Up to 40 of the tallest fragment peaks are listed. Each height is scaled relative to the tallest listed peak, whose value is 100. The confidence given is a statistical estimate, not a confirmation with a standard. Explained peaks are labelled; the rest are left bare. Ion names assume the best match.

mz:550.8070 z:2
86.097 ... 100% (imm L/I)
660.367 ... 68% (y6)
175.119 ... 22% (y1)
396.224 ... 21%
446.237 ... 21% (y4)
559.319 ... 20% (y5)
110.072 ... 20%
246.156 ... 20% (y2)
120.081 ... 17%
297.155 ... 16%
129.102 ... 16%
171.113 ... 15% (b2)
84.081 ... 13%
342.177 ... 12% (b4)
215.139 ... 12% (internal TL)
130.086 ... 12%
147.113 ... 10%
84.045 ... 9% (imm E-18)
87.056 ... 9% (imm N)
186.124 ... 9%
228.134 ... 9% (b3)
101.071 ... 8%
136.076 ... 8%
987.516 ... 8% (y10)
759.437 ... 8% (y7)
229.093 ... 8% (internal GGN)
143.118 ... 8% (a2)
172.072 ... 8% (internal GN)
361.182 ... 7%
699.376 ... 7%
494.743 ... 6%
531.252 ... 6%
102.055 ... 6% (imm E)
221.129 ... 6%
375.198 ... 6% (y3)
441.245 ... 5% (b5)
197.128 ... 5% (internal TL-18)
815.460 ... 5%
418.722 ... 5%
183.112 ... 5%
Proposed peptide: LGGNVTLAEAR, 99%
Molecular formula: C46H81N15O16; Backbone bonds with an ion: 10 of 10; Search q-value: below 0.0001; Species: Dicentrarchus labrax; Measured neutral mass: 1099.599 Da; Order not shown by the fragments: none

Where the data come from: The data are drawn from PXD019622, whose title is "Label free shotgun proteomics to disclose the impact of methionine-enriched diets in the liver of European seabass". Taxonomy: Dicentrarchus labrax. Experimental condition: material: liver; time: 85 days of feeding. Digestion was done with trypsin. The mass spectrometer used for acquisition was Q Exactive.